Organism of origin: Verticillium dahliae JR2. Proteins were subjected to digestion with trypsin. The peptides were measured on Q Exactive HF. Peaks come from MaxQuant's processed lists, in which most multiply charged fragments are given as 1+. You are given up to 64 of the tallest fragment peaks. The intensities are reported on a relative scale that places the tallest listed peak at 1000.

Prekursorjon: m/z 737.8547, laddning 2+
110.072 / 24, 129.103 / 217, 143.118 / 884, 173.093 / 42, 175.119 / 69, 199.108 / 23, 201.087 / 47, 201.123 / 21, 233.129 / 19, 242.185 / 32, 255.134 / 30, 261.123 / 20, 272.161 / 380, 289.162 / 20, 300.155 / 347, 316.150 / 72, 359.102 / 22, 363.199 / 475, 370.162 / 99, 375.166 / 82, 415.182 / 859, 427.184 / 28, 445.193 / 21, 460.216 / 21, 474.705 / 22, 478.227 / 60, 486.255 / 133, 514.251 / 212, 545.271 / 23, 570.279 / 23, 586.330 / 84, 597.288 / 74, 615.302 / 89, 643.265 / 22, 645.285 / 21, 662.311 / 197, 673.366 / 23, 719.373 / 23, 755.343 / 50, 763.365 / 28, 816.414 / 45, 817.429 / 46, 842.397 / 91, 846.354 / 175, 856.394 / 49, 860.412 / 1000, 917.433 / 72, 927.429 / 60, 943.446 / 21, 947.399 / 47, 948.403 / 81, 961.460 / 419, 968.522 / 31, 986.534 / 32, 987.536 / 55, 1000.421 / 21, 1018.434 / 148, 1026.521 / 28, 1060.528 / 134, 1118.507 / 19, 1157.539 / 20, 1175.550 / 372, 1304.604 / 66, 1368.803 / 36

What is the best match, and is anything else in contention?
(+57.02)-IEDVTPTPSDSTR
Estimated confidence: good

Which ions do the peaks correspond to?
143.118 -> a1+ | 175.119 -> y1+ | 199.108 -> int TP | 201.123 -> int VT | 272.161 -> a2+ | 300.155 -> b2+ | 316.150 -> int DVT | 363.199 -> y3+ | 415.182 -> b3+ | 445.193 -> int EDVT | 460.216 -> y4-H2O+ | 478.227 -> y4+ | 486.255 -> a4+ | 514.251 -> b4+ | 597.288 -> b5-H2O+ | 615.302 -> b5+ | 645.285 -> y6-NH3+ | 662.311 -> y6+ | 763.365 -> y7+ | 842.397 -> y8-H2O+ | 860.412 -> y8+ | 943.446 -> y9-H2O+ | 961.460 -> y9+ | 1060.528 -> y10+ | 1157.539 -> y11-H2O+ | 1175.550 -> y11+ | 1304.604 -> y12+

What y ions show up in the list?
y1, y3, y4, y6, y7, y8, y9, y10, y11 and y12.